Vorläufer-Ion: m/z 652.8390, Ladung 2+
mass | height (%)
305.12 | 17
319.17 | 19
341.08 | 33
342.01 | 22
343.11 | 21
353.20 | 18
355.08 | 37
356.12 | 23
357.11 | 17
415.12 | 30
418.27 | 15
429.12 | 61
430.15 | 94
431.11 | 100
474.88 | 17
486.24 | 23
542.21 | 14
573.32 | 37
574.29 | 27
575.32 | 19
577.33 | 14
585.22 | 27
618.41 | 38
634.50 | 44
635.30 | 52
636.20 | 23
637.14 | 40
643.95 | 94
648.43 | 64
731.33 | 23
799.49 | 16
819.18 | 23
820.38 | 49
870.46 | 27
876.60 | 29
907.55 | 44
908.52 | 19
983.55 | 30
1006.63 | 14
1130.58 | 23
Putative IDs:
1. [+27.9949]-RNVSGDAAALFR: 0.65
2. RNVS[+27.9949]GDAAALFR: 0.10
The fragments leave the site open.
Observed mass: 1303.663 Da
Peak annotations, assuming the first: 643.95 = precursor-H2O^2+, 648.43 = y6, 820.38 = y8, 907.55 = y9, 983.55 = b10, 870.46 = b9, 1130.58 = b11, 908.52 = y9 13C, 305.12 = y2-NH3, 799.49 = b8, 418.27 = y3-NH3, 1006.63 = y10, 577.33 = y5, 542.21 = b5

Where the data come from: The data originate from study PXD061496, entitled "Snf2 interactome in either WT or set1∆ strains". Sampled organism(s): Saccharomyces cerevisiae. Recorded for this sample: material: Snf2-GFP affinity purification; extract: GFP nanobody pull-down, in-gel trypsin digest. The peptides result from digestion with trypsin. Data were collected on Orbitrap Fusion. Low-resolution MS/MS; allow 0.5 m/z on fragment masses.